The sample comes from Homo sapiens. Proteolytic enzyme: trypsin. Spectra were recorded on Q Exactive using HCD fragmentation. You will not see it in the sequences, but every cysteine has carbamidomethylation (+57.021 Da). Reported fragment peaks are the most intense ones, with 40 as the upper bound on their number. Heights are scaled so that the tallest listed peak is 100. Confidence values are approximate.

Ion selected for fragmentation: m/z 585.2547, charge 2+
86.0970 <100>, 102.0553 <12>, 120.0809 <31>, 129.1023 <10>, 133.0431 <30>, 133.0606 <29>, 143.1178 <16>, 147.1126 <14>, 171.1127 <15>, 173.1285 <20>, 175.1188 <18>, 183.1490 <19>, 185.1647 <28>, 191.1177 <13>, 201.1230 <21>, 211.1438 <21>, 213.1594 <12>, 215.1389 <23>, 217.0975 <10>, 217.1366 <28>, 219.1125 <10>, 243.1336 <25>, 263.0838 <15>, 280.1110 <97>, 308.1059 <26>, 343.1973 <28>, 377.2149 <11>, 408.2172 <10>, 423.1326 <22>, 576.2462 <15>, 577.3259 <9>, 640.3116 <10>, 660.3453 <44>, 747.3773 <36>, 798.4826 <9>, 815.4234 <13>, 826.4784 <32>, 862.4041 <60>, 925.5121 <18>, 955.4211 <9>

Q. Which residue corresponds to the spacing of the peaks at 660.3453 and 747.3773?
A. Between the peaks lies a gap of 87.0320, matching serine (S), for which the residue mass is 87.0320.

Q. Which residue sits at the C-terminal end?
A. Arginine, i.e. R.

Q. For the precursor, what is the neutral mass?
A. The expression (m/z − 1.00728) × 2 evaluates to 1168.495 Da.

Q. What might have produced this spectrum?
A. CFDSPWTTR
Confidence in the match: 99%

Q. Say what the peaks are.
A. 280.1110 (a2), 862.4041 (y7), 660.3453 (y5), 747.3773 (y6), 120.0809 (imm. F), 133.0431 (a1), 308.1059 (b2), 423.1326 (b3), 175.1188 (y1), 576.2462 (precursor-18^2+), 377.2149 (y3)

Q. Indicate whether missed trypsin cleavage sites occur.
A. There are none.

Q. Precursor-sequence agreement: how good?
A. The m/z should be 585.2558 in theory, so the error is -2.0 ppm.

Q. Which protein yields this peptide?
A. Volume-regulated anion channel subunit LRRC8A (LRRC8A, Q8IWT6), residues 163 to 171 (not unique: other genes encoding it, 3).

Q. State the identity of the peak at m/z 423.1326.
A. The peak at m/z 423.1326 is assigned to b3, which represents the first 3 residues (CFD), charge 1+.